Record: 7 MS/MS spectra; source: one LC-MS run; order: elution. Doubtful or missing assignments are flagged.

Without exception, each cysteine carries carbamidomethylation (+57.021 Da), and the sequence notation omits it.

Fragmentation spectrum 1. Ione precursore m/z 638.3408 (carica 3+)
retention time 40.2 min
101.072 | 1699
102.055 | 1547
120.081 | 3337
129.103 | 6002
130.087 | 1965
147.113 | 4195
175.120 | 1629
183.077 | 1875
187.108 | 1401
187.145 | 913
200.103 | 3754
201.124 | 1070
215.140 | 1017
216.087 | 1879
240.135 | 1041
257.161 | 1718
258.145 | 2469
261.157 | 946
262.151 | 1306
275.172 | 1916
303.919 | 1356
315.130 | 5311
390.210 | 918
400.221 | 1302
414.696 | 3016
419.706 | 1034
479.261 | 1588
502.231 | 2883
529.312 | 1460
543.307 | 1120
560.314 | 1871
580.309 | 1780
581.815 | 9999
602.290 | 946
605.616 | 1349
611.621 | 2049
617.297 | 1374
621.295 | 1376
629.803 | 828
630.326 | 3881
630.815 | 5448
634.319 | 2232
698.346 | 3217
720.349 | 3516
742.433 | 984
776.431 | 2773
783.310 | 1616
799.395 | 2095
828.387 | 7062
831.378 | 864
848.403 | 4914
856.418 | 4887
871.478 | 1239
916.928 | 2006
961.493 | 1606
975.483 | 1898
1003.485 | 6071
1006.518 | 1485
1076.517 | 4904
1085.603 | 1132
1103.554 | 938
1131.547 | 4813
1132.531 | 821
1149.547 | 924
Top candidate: LTENRKPFVPENSPER
ID confidence: very likely
Modified residues: none
Precursor mass error: +10.6 ppm
Annotation:
102.06 imm(E)
120.08 imm(F)
175.12 y1
187.15 a2
215.14 b2
414.70 y7 2+
543.31 b9 2+
602.29 y5
742.43 b6
828.39 y7
1085.60 b9
Further peaks fit a co-eluting peptide: AQDIQCGLQSR (2+, m/z 638.31): b2 200.10, y2 262.15, b3 315.13, y3 390.21, y5 560.31, y6 720.35, y7 848.40, y8 961.49, y9 1076.52

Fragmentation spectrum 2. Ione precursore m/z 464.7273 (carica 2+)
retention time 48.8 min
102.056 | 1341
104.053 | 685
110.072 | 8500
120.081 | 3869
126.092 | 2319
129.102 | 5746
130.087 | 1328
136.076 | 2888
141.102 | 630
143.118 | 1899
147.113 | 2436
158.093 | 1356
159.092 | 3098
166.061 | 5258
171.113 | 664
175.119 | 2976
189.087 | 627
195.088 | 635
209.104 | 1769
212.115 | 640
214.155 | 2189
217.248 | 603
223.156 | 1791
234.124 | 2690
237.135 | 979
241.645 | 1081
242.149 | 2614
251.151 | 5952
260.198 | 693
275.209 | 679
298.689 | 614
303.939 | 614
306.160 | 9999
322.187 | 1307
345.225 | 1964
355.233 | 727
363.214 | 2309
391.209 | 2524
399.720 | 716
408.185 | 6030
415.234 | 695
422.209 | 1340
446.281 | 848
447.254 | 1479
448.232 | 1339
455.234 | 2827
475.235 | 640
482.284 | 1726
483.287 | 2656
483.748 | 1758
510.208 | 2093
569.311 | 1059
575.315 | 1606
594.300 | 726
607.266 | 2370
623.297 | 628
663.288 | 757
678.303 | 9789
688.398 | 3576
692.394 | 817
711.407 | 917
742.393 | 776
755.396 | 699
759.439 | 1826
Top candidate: IHAWDMR
ID confidence: near certain
Modified residues: none
Precursor mass error: +1.7 ppm
Annotation:
104.05 imm(M)
110.07 imm(H)
158.09 y1-NH3
159.09 imm(W)
175.12 y1
223.16 a2
251.15 b2
306.16 y2
322.19 b3
408.19 y6 2+
510.21 internal-HAWD
607.27 y4
623.30 b5
678.30 y5

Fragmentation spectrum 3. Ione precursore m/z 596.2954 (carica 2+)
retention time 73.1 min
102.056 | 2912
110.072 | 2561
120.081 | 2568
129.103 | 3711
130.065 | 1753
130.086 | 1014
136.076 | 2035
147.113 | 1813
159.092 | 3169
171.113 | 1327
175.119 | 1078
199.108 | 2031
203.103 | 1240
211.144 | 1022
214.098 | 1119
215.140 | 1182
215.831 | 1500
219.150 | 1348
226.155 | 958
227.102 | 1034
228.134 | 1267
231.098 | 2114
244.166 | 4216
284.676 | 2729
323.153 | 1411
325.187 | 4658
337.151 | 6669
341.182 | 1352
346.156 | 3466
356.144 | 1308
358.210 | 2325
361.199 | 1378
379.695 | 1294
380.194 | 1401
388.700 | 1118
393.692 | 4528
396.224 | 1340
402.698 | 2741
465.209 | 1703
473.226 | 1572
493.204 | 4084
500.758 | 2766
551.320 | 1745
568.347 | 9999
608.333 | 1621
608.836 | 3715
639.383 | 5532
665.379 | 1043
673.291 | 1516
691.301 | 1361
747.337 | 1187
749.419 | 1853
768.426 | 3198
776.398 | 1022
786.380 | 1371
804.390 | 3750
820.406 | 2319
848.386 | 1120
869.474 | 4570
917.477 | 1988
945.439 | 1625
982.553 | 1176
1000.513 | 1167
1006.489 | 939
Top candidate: VFPTSPSDWR
ID confidence: very likely
Modified residues: none
Precursor mass error: +3.5 ppm
Annotation:
120.08 imm(F)
159.09 imm(W)
175.12 y1
219.15 a2
361.20 y2
473.23 y8 2+
747.34 y6
848.39 y7
945.44 y8

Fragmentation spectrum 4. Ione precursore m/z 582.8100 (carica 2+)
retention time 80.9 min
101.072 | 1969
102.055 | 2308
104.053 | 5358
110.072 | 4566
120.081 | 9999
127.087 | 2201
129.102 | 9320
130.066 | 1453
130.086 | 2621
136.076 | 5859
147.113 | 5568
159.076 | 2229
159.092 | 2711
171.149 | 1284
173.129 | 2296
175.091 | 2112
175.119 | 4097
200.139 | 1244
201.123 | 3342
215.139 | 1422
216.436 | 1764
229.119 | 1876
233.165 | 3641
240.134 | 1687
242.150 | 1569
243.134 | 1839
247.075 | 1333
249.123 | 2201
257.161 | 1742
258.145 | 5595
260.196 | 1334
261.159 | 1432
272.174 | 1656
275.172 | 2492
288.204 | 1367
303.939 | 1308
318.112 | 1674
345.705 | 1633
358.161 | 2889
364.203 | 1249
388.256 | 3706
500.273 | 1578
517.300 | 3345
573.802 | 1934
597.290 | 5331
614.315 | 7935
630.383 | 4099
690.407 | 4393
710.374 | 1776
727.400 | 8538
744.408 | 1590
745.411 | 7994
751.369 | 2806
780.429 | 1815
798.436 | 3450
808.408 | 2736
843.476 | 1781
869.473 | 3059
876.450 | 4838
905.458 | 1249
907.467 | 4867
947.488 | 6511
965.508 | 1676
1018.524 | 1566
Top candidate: SAVVEM(ox)LIMR
ID confidence: likely
Other candidates: SAVVEMLIM(ox)R, long shot
Positional isomers that this scan does not fully resolve.
Annotation (top candidate):
102.06 imm(E)
104.05 imm(M)
159.08 b2
175.12 y1
240.13 b3-H2O
258.15 b3
573.80 p-H2O 2+
744.41 y6-CH4SO
808.41 y6
843.48 y7-CH4SO
907.47 y7

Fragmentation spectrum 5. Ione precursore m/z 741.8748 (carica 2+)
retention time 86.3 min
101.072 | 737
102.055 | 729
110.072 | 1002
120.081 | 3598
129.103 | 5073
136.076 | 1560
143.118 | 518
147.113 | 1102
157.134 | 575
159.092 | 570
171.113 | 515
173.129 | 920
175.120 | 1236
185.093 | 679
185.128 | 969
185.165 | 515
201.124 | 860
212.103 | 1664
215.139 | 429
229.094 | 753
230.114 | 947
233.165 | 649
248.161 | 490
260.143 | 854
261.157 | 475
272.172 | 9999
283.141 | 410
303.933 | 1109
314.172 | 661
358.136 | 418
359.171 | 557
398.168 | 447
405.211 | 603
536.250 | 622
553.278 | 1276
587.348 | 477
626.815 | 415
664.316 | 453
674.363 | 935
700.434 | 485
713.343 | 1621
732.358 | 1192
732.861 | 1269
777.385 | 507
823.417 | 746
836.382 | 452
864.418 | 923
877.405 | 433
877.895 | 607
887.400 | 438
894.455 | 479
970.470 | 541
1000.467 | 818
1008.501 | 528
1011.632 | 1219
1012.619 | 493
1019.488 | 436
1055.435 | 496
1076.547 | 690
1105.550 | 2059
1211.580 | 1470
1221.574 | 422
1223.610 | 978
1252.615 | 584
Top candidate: MKFGTVDFLGDPR
ID confidence: very likely
Modified residues: none
Precursor mass error: +0.9 ppm
Annotation:
120.08 imm(F)
175.12 y1
260.14 b2
272.17 y2
405.21 internal-FGTV
1076.55 y10
1211.58 b11
1223.61 y11

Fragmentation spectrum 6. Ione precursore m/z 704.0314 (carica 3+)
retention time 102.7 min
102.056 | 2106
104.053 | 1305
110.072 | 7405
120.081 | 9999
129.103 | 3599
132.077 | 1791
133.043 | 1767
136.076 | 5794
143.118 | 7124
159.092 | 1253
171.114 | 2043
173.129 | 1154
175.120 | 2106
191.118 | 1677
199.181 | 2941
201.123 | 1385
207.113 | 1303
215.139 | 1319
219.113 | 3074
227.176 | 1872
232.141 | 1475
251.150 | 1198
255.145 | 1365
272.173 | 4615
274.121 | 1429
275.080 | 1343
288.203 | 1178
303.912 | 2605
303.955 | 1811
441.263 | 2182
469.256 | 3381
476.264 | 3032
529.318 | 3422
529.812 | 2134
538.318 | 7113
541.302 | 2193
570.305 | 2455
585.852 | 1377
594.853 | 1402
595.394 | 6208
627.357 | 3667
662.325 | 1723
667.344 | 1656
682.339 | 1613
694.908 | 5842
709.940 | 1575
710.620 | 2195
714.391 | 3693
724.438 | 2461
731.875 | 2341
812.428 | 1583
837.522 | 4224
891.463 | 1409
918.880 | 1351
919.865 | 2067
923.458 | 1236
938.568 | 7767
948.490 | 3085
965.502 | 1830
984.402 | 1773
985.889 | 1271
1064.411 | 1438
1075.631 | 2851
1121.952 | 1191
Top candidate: LIFGGTMGSNALSFSGGPGALR
ID confidence: very likely
Modified residues: none
Precursor mass error: +2.2 ppm
Annotation:
104.05 imm(M)
120.08 imm(F)
175.12 y1
199.18 a2
227.18 b2
288.20 y2
627.36 y7
667.34 y14 2+
714.39 y8
948.49 y10

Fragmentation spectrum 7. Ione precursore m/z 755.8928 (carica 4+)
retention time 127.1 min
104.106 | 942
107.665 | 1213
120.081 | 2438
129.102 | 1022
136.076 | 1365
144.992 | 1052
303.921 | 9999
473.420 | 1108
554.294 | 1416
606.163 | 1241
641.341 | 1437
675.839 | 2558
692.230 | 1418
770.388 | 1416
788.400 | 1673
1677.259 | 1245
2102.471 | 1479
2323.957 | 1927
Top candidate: ADKQSVHLVENEIQASIEQIFSHLER
ID confidence: toss-up
Annotation:
120.08 imm(F)
554.29 y4
641.34 y5
675.84 b12 2+
770.39 y6-H2O
788.40 y6

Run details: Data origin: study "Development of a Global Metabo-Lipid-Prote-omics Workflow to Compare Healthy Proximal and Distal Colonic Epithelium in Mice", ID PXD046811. Sample species: Mus musculus. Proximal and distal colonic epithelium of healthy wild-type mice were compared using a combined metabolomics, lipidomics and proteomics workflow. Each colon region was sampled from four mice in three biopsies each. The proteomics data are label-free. Conditions of this sample: genotype: wild type; health: healthy. The proteins were cleaved with trypsin. Setup: Q Exactive HF-X, HCD.